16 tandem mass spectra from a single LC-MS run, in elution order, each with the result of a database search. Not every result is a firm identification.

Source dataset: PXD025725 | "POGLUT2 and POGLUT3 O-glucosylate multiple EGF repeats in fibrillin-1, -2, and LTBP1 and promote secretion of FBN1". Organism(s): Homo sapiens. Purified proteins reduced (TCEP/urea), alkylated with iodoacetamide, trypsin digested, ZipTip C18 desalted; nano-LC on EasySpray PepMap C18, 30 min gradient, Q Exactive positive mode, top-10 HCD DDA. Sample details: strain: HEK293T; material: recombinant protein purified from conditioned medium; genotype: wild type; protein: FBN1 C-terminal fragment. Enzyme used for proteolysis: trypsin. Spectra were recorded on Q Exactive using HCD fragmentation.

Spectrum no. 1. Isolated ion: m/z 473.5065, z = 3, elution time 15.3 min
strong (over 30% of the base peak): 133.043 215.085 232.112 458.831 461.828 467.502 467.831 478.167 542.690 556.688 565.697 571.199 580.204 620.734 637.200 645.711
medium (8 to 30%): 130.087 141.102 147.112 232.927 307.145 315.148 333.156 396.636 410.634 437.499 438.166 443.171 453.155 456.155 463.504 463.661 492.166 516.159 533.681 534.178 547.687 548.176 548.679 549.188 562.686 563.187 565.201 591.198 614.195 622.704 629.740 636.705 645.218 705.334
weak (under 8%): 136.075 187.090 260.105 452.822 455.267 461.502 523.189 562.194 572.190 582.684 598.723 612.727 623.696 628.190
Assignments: 467.831 = precursor-NH3³⁺, 232.112 = a2, 571.199 = y9-H2O²⁺, 580.204 = y9²⁺, 133.043 = a1, 637.200 = y4, 467.502 = precursor-H2O³⁺, 620.734 = y10-H2O²⁺, 629.740 = y10²⁺, 130.087 = y1-NH3, 307.145 = y2, 147.112 = y1, 463.661 = y7-H2O²⁺, 136.075 = Y immonium, 260.105 = b2, 523.189 = y8²⁺
Match: C(cam)VNTYGSYEC(cam)K with a calcium ion in place of two protons (+37.947 Da) (unlocalised)
Est. probability: 90%
Source protein: Fibrillin-1 (FBN1, P35555)
Observed mass: 1417.498 Da

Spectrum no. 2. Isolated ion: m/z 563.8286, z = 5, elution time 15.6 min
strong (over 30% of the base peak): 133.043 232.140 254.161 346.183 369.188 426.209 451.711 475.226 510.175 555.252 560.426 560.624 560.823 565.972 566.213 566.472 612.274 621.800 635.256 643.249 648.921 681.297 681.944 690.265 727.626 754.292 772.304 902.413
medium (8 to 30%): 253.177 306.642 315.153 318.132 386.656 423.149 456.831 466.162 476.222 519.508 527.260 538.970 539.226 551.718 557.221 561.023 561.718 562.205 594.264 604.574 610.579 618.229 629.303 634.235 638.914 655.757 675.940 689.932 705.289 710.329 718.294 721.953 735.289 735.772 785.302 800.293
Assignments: 648.921 = y16³⁺, 635.256 = y5, 475.226 = y4, 555.252 = b5, 612.274 = b6, 902.413 = y8, 681.944 = y17³⁺, 426.209 = b4, 346.183 = y3, 772.304 = b7, 133.043 = C(cam) immonium, 727.626 = b19³⁺, 369.188 = b3, 254.161 = b2, 560.426 = precursor-NH3⁵⁺, 621.800 = y11-NH3²⁺, 232.140 = y2, 560.624 = precursor-NH3⁵⁺ isotope, 690.265 = b18³⁺ isotope, 451.711 = y8²⁺, 560.823 = precursor-NH3⁵⁺ 2nd isotope, 754.292 = y19³⁺, 689.932 = b18³⁺, 318.132 = y5²⁺, 610.579 = y15³⁺, 735.289 = y18³⁺, 710.329 = y12²⁺, 386.656 = b7²⁺, 618.229 = y5-NH3, 561.023 = precursor-NH3⁵⁺ 3rd isotope, 594.264 = b6-H2O, 306.642 = b6²⁺, 527.260 = a5
Match: RPDGEGC(cam)VDENEC(cam)QTKPGIC(cam)ENGR with a calcium ion in place of two protons (+37.947 Da); the site is not settled
Est. probability: 90%
Source protein: Fibrillin-1 (FBN1, P35555)
Observed mass: 2814.107 Da

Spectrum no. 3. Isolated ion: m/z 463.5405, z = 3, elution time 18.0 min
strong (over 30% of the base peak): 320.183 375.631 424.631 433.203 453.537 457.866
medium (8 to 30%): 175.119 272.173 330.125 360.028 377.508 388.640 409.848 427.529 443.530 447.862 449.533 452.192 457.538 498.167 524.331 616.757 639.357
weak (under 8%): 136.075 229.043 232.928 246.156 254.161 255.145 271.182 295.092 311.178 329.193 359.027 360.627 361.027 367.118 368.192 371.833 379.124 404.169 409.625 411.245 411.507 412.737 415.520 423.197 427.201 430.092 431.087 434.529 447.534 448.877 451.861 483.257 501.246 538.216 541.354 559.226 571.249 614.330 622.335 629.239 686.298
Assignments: none made
Match: no reliable match
Observed mass: 1387.600 Da

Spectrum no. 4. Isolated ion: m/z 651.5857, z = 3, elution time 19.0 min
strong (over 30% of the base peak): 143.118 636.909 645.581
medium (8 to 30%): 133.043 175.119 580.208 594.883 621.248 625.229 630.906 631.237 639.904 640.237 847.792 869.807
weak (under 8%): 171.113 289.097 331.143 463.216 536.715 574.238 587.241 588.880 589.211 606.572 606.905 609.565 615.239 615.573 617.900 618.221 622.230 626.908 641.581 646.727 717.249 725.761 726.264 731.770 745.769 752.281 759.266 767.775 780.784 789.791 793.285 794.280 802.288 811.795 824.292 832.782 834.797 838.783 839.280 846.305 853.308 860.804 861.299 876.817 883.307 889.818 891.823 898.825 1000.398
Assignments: none made
Match: no reliable match
Observed mass: 1951.735 Da

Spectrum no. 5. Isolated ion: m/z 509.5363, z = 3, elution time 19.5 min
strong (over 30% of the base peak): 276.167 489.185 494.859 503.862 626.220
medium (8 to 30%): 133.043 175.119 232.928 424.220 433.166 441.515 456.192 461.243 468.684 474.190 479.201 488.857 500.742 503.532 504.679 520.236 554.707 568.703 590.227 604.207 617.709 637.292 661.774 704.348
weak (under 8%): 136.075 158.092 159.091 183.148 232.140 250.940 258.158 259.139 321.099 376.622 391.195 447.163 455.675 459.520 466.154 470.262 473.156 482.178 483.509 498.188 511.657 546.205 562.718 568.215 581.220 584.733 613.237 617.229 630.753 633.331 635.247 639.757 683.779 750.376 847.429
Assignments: 276.167 = y2, 503.862 = precursor-NH3³⁺, 503.532 = precursor-H2O³⁺, 133.043 = a1, 175.119 = y1, 456.192 = y11³⁺, 391.195 = y3, 258.158 = y2-H2O, 136.075 = Y immonium, 259.139 = y2-NH3, 683.779 = y11²⁺, 584.733 = y9²⁺, 158.092 = y1-NH3
Match: C(cam)PTGYYLNEDTR + a calcium ion in place of two protons (+37.947 Da) (site open)
Est. probability: 90%
Source protein: Fibrillin-1 (FBN1, P35555)
Observed mass: 1525.587 Da

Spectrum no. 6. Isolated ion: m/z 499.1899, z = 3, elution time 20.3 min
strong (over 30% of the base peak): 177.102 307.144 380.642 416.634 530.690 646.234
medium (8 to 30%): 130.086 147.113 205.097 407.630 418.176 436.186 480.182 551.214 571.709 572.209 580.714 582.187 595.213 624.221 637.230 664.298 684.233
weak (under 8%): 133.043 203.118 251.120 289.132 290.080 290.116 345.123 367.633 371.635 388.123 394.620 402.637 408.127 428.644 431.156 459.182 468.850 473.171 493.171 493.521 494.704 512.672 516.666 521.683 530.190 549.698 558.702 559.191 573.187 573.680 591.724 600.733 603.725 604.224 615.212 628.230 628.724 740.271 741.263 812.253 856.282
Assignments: 177.102 = a2, 646.234 = y11²⁺, 307.144 = y2, 637.230 = y11-H2O²⁺, 551.214 = y4, 580.714 = y10²⁺, 205.097 = b2, 664.298 = y5, 418.176 = y3-H2O, 572.209 = y10-H2O²⁺ isotope, 571.709 = y10-H2O²⁺, 147.113 = y1, 130.086 = y1-NH3, 436.186 = y3, 480.182 = y12³⁺, 133.043 = C(cam) immonium, 473.171 = y8²⁺, 290.116 = y2-NH3, 289.132 = y2-H2O, 530.190 = y9²⁺, 290.080 = internal-EC(cam), 431.156 = y11³⁺
Match: GFMTNGADIDEC(cam)K plus a calcium ion in place of two protons (+37.947 Da), site not determined
Est. probability: 90%
Source protein: Fibrillin-1 (FBN1, P35555)
Observed mass: 1494.548 Da

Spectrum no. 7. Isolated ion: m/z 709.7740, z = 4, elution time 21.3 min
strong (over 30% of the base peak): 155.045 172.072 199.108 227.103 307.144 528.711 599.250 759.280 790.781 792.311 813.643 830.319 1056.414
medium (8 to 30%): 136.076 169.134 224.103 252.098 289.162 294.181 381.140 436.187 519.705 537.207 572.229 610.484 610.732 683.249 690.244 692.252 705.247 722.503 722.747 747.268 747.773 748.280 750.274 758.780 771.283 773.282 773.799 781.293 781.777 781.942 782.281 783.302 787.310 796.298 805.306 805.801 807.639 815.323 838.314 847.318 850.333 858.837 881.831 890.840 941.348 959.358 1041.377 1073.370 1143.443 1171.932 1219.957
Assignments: 528.711 = y8²⁺, 830.319 = y6, 1056.414 = y8, 759.280 = y5, 307.144 = y2, 172.072 = b2, 599.250 = y4, 155.045 = b2-NH3, 959.358 = y7, 805.801 = y13²⁺, 381.140 = b4-NH3, 1143.443 = y9, 1073.370 = y18²⁺, 136.076 = Y immonium, 750.274 = internal-PEAC(cam)YE, 436.187 = y3, 941.348 = y7-H2O, 519.705 = y8-H2O²⁺, 252.098 = b3-NH3, 1041.377 = y18-CH4SO²⁺, 572.229 = y9²⁺, 294.181 = internal-PPV, 1219.957 = y21²⁺
Match: GNPEPPVSGEM(ox)DDNSLSPEAC(cam)YEC(cam)K + a calcium ion in place of two protons (+37.947 Da) (site open)
Est. probability: 85%
Source protein: Fibrillin-1 (FBN1, P35555)
Observed mass: 2835.067 Da

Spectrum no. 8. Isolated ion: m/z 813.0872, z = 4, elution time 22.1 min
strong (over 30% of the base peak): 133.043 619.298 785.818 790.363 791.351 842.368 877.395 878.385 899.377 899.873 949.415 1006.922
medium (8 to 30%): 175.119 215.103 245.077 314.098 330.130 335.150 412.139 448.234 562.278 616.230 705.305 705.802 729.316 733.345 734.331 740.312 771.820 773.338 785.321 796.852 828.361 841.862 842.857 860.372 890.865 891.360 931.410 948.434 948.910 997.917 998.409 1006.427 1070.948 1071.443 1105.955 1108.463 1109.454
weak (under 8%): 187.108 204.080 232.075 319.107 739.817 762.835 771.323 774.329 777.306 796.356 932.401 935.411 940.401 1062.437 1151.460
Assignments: 949.415 = y9, 878.385 = y8, 791.351 = y7, 899.377 = b15²⁺, 1006.922 = b17²⁺ isotope, 619.298 = y5, 133.043 = a1, 335.150 = y2, 734.331 = y6, 891.360 = b15-NH3²⁺ isotope, 785.321 = b13²⁺, 1006.427 = b17²⁺, 245.077 = internal-DE, 448.234 = y3, 948.910 = b16²⁺, 890.865 = b15-NH3²⁺, 860.372 = y8-H2O, 175.119 = y1, 998.409 = b17-NH3²⁺ isotope, 215.103 = internal-DV, 1109.454 = y10, 729.316 = b6, 705.802 = b12²⁺ isotope, 931.410 = y9-H2O, 412.139 = b3, 562.278 = y4, 841.862 = b14²⁺, 705.305 = b12²⁺, 1070.948 = b18²⁺, 330.130 = internal-DVD, 997.917 = b17-NH3²⁺, 616.230 = b5, 232.075 = internal-C(cam)A, 774.329 = y7-NH3, 319.107 = internal-C(cam)AS, 1062.437 = b18-NH3²⁺, 187.108 = internal-DV-CO, 940.401 = b16-NH3²⁺, 204.080 = internal-C(cam)A-CO
Match: C(cam)NHGFILSHNNDC(cam)IDVDEC(cam)ASGN(deam)GNLC(cam)R
Est. probability: 90%
Precursor mass error: +2.1 ppm
Backbone bonds with an ion: 19 of 27
Source protein: Fibrillin-1 (FBN1, P35555)
Observed mass: 3248.320 Da

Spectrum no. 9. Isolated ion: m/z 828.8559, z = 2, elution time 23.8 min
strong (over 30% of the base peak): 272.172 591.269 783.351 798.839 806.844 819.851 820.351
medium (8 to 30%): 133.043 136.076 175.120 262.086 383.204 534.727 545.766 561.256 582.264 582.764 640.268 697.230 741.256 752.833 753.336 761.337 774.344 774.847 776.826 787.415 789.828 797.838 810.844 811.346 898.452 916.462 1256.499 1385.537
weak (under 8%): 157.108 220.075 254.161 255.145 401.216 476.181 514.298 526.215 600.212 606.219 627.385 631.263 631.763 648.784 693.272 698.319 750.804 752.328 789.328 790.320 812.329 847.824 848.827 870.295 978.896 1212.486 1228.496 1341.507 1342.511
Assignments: none made
Match: no reliable match
Observed mass: 1655.697 Da

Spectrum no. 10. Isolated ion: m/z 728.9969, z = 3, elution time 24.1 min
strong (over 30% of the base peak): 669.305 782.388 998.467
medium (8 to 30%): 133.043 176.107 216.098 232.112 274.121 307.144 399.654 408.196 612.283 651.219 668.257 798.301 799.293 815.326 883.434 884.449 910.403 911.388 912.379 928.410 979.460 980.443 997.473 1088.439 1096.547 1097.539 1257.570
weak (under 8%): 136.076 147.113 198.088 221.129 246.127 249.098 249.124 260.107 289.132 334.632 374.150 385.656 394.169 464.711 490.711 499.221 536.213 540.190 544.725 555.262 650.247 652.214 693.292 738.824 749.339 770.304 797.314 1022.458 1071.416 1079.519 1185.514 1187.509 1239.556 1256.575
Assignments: 669.305 = y6, 782.388 = y7, 997.473 = y9, 133.043 = C(cam) immonium, 883.434 = y8, 815.326 = b6, 928.410 = b7, 307.144 = y2, 798.301 = b6-NH3, 408.196 = y3, 612.283 = y5, 980.443 = y9-NH3, 911.388 = b7-NH3, 668.257 = b5, 232.112 = internal-C(cam)V-CO, 1096.547 = y10, 979.460 = y9-H2O, 1257.570 = y11 isotope, 1088.439 = b8, 216.098 = internal-NT, 399.654 = b6-NH3²⁺, 274.121 = internal-LC(cam), 910.403 = b7-H2O, 1079.519 = y10-NH3, 260.107 = internal-C(cam)V, 1256.575 = y11, 1071.416 = b8-NH3, 797.314 = b6-H2O, 221.129 = internal-FT-CO, 555.262 = y4, 249.124 = internal-FT, 1239.556 = y11-NH3, 650.247 = b5-H2O, 246.127 = internal-LC(cam)-CO, 249.098 = b2-NH3, 464.711 = b7²⁺, 374.150 = internal-C(cam)VN, 693.292 = b11-NH3²⁺, 544.725 = b8²⁺, 147.113 = y1, 536.213 = b8-NH3²⁺, 289.132 = y2-H2O, 1187.509 = b9, 334.632 = b5²⁺, 198.088 = internal-NT-H2O, 749.339 = b12-H2O²⁺
Match: QHNC(cam)QFLC(cam)VNTIGGFTC(cam)K via the M+1 peak
Est. probability: 80%
Next best: QHNC(cam)QFLC(cam)VN(deam)TIGGFTC(cam)K, probability 5%; QHNC(cam)QFLC(cam)VN(deam)TLGGFTC(cam)K, probability 5%
Observed mass: 2183.969 Da (M+1 peak)

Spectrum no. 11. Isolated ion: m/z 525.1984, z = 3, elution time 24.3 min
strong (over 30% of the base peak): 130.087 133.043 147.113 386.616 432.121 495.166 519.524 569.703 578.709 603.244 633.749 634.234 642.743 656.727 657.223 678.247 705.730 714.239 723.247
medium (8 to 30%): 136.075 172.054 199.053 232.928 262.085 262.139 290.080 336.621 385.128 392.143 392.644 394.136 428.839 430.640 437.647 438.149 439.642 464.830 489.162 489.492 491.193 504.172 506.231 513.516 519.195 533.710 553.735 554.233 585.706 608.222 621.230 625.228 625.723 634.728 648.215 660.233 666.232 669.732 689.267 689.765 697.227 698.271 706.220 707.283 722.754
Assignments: none made
Match: no confident match
Observed mass: 1572.573 Da

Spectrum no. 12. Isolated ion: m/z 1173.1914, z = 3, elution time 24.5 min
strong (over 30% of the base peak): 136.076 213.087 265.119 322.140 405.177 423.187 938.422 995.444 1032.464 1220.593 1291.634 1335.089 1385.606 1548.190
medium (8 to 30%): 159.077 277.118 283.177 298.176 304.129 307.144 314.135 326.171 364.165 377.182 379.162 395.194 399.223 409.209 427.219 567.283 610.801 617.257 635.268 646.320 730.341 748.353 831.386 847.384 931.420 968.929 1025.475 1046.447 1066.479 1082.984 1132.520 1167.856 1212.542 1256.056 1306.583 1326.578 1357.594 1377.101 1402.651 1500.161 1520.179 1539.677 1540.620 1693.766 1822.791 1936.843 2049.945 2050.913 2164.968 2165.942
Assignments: 136.076 = Y immonium, 1220.593 = y9, 938.422 = y7, 322.140 = b3, 1548.190 = y26²⁺, 423.187 = b4, 1385.606 = y23²⁺, 1335.089 = y22²⁺, 213.087 = internal-PD, 265.119 = internal-YT, 405.177 = b4-H2O, 1291.634 = y10, 427.219 = internal-TPDI, 1539.677 = y26-NH3²⁺, 307.144 = y2, 326.171 = internal-PDI, 1256.056 = y20²⁺, 730.341 = b7-H2O, 1082.984 = y17²⁺, 1025.475 = y16²⁺, 1306.583 = y21²⁺, 314.135 = internal-TPD, 1326.578 = y22-NH3²⁺, 610.801 = y9²⁺, 748.353 = b7, 1377.101 = y23-NH3²⁺, 1212.542 = y19²⁺, 1693.766 = y13, 1936.843 = y15, 395.194 = a4, 1132.520 = y18²⁺, 646.320 = y10²⁺, 304.129 = b3-H2O, 159.077 = b2, 831.386 = b8-H2O, 635.268 = b6, 847.384 = y13²⁺, 968.929 = y15²⁺, 2049.945 = y16, 617.257 = b6-H2O, 1402.651 = y11-NH3, 283.177 = internal-PK(cam), 2164.968 = y17, 1822.791 = y14
Match: TGYTPDITGTSC(cam)VDLNEC(cam)NQAPK(cam)PC(cam)NFIC(cam)K
Est. probability: 70%
Observed mass: 3516.552 Da

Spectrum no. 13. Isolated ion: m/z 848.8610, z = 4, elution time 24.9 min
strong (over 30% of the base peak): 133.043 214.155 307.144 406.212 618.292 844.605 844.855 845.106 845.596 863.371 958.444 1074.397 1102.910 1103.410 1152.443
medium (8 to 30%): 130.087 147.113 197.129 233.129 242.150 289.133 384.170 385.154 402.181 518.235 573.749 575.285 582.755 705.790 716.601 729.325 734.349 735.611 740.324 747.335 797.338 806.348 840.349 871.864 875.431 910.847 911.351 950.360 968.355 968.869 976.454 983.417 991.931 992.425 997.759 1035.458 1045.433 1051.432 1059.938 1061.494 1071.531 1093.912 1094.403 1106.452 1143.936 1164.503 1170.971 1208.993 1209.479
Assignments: 845.106 = precursor-NH3⁴⁺ 2nd isotope, 844.855 = precursor-NH3⁴⁺ isotope, 618.292 = y5, 1103.410 = y19²⁺ isotope, 214.155 = a2, 307.144 = y2, 1102.910 = y19²⁺, 406.212 = y3, 133.043 = C(cam) immonium, 844.605 = precursor-NH3⁴⁺, 863.371 = b8, 1152.443 = y20²⁺, 958.444 = b9-H2O, 1074.397 = y18²⁺, 385.154 = b3-NH3, 976.454 = b9, 747.335 = y6, 242.150 = b2, 402.181 = b3, 729.325 = y6-H2O, 518.235 = y8²⁺, 147.113 = y1, 1094.403 = y19-NH3²⁺, 705.790 = y11²⁺, 384.170 = b3-H2O, 573.749 = y9-H2O²⁺, 875.431 = y7, 1071.531 = b10-H2O, 575.285 = internal-PYGSGI, 735.611 = y19³⁺, 1035.458 = y8, 582.755 = y9²⁺, 806.348 = b7, 1093.912 = y19-H2O²⁺, 130.087 = y1-NH3, 1208.993 = y21²⁺, 1143.936 = y20-NH3²⁺, 997.759 = y27³⁺, 968.355 = y16²⁺, 716.601 = y18³⁺, 1164.503 = y9, 289.133 = y2-H2O
Match: QIC(cam)PYGSGIIVGPDDSAVDMDEC(cam)KEPDVC(cam)K with a calcium ion in place of two protons (+37.947 Da); the site is not settled
Est. probability: 90%
Source protein: Fibrillin-1 (FBN1, P35555)
Observed mass: 3391.415 Da

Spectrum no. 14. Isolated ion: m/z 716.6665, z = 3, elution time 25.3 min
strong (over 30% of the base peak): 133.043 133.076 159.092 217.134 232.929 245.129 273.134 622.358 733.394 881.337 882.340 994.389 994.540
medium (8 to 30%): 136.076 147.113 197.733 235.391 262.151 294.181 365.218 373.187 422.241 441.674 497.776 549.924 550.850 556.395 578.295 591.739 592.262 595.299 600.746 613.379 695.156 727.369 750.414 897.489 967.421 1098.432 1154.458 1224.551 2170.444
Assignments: 159.092 = W immonium, 133.043 = C(cam) immonium, 994.540 = y9, 622.358 = y6, 217.134 = internal-PF-CO, 273.134 = a2, 882.340 = b7 isotope, 881.337 = b7, 733.394 = y7-NH3, 245.129 = internal-PF, 365.218 = y3, 750.414 = y7, 1154.458 = b9, 294.181 = y2, 897.489 = y8, 497.776 = y9²⁺, 592.262 = b5, 373.187 = internal-PFQ, 147.113 = y1
Match: (cam)-GWGPHC(cam)EIC(cam)PFQGTVAFK
Est. probability: 65%
Next best: GWGPH(cam)C(cam)EIC(cam)PFQGTVAFK, probability 10%
Observed mass: 2146.978 Da

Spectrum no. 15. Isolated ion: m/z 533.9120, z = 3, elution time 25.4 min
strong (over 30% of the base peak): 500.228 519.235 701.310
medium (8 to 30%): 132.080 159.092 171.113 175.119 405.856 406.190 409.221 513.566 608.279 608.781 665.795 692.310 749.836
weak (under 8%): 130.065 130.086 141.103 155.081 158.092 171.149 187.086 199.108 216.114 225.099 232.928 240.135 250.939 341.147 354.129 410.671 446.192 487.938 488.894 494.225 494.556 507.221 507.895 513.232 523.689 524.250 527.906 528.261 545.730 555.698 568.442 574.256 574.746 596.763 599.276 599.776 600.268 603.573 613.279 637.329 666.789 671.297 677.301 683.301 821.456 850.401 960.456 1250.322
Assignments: none made
Match: unknown
Observed mass: 1598.714 Da

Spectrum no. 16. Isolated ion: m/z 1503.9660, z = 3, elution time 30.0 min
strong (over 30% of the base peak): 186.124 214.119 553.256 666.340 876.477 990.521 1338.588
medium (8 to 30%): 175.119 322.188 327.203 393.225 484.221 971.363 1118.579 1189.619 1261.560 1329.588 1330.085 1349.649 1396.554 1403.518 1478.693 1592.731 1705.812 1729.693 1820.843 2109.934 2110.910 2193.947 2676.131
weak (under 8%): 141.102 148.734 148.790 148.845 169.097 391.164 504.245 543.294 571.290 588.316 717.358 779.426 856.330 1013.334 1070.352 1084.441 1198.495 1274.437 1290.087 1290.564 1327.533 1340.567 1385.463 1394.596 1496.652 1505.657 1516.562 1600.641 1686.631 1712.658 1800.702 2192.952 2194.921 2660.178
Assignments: none made
Match: none found
Observed mass: 4508.876 Da